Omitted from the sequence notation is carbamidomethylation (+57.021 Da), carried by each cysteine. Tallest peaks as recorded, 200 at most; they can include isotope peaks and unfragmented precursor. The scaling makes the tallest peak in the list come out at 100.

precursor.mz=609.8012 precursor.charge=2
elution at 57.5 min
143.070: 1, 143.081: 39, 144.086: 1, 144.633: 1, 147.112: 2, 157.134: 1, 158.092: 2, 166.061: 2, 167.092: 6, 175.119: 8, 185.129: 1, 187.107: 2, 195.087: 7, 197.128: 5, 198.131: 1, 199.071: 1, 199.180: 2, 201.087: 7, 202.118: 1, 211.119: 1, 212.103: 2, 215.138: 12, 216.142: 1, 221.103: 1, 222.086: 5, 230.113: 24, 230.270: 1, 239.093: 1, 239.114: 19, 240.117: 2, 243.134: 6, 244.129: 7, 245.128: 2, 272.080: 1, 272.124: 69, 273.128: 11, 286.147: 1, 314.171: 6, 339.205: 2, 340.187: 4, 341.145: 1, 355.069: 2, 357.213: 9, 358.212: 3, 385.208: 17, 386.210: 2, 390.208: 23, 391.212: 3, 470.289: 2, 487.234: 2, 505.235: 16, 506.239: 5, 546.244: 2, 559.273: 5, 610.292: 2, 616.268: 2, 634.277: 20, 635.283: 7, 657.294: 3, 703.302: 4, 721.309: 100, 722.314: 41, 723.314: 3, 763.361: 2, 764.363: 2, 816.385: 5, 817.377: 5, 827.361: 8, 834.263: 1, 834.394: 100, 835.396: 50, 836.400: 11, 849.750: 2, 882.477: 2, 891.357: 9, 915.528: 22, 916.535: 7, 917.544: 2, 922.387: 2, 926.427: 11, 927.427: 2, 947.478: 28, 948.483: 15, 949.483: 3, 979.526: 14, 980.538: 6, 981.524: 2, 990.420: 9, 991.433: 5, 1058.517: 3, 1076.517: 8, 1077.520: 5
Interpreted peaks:
y(1) 175.119
y(3) 390.208
y(4) 505.235
y(5) 634.277
y(6) 721.309
y(7) 834.394
y(8) 947.478
y(9) 1076.517
b(2) 143.081
b(3) 272.124
b(4) 385.208
y(1)-NH3 158.092
y(2)-NH3 286.147
y(5)-H2O 616.268
y(6)-H2O 703.302
y(7)-H2O 816.385
y(9)-H2O 1058.517
a(3) 244.129
a(4) 357.213
internal-AE 201.087
internal-EI-CO 215.138
internal-EI 243.134
internal-AEI 314.171
b(2) 13C 144.086
internal-EI-CO 13C 216.142
b(3) 13C 273.128
b(4) 13C 386.210
y(3) 13C 391.212
y(4) 13C 506.239
y(5) 13C 635.283
y(6) 13C 722.314
y(6) 13C2 723.314
y(7) 13C 835.396
y(7) 13C2 836.400
y(8) 13C 948.483
y(8) 13C2 949.483
y(9) 13C 1077.520
Peptide: AAEILSEDSQR (firm, 99%)
Mods: none | Chemical formula: C49H83N15O21 | Monoisotopic mass: 1217.5888 Da | Backbone bonds with an ion: 8 of 10 | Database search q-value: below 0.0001 | Protein's organism: Bdellovibrio bacteriovorus | Precursor neutral mass: 1217.588 Da

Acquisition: Sample details: organism: Bdellovibrio bacteriovorus; material: cells; extract: whole cell extract; method: Q Exactive, HCD, 120 min gradient. The peptides result from digestion with trypsin. The technique used to fragment the peptides was HCD.